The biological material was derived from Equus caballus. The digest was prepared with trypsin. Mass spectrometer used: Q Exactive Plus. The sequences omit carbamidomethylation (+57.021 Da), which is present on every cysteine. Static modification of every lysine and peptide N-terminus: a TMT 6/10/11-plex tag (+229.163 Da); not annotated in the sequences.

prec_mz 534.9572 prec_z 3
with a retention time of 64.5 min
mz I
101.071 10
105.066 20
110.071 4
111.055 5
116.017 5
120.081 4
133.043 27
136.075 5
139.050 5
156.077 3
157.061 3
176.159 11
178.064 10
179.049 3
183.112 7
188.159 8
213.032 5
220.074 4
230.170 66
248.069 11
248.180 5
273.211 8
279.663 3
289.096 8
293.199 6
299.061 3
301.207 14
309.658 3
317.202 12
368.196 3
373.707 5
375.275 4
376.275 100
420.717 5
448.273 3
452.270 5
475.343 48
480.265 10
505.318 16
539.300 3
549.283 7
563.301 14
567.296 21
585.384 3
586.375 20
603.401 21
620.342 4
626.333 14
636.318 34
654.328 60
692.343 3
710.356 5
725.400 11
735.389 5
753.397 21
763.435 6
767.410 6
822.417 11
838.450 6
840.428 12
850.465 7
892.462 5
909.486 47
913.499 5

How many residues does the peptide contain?
10 residues in total.

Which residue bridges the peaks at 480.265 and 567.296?
A difference of 87.031 is observed; it matches serine (S), residue mass 87.032.

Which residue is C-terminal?
Lysine, K.

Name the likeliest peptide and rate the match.
SYSSVSCQVK 99%

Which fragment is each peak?
376.275 [y1]; 230.170 [intact tag]; 654.328 [b4]; 475.343 [y2]; 636.318 [b4-H2O]; 133.043 [imm. C(cam)]; 603.401 [y3]; 753.397 [b5]; 567.296 [b3]; 586.375 [y3-NH3]; 626.333 [a4]; 840.428 [b6]; 317.202 [b1]; 822.417 [b6-H2O]; 725.400 [a5]; 248.069 [int. SC]; 101.071 [imm. Q]; 480.265 [b2]; 289.096 [int. CQ]; 850.465 [y5]; 549.283 [b3-H2O]; 763.435 [y4]; 735.389 [b5-H2O]; 452.270 [a2]; 136.075 [imm. Y]; 373.707 [y4-NH3²⁺]; 220.074 [int. SC-CO]; 539.300 [a3]